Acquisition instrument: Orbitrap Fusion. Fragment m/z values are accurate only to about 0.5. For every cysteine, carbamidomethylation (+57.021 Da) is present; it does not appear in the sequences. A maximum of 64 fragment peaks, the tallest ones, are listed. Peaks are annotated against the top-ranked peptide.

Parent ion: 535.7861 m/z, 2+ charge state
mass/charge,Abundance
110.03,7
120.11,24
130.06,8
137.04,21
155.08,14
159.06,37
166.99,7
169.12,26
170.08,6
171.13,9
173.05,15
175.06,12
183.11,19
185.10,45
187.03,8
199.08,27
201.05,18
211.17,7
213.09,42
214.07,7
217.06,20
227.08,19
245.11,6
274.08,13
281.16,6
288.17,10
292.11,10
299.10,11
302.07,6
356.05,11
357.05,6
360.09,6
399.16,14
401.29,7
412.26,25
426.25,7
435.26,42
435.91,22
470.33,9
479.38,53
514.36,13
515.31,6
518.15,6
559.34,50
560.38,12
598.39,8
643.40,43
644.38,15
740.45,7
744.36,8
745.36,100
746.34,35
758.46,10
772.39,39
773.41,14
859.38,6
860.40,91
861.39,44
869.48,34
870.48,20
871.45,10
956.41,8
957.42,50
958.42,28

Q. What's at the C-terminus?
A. R (arginine).

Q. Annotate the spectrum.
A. 185.10 = y1+; 299.10 = y2+; 412.26 = y3+; 559.34 = y4+; 745.36 = y5+; 860.40 = y6+; 957.42 = y7+; 479.38 = y7++; 211.17 = b2+; 772.39 = b6+; 281.16 = y2-H2O+; 470.33 = y7-H2O++; 183.11 = a2+; 744.36 = a6+; 120.11 = imm. F; 159.06 = imm. W; 560.38 = y4+ 13C; 746.34 = y5+ 13C; 773.41 = b6+ 13C; 861.39 = y6+ 13C; 958.42 = y7+ 13C

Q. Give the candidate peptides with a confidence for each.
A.
1. IPDWFLNR(+10) | high, 99%

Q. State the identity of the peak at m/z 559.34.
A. The peak at m/z 559.34 comes from y4+, that is, the last 4 residues (FLNR), charge 1+.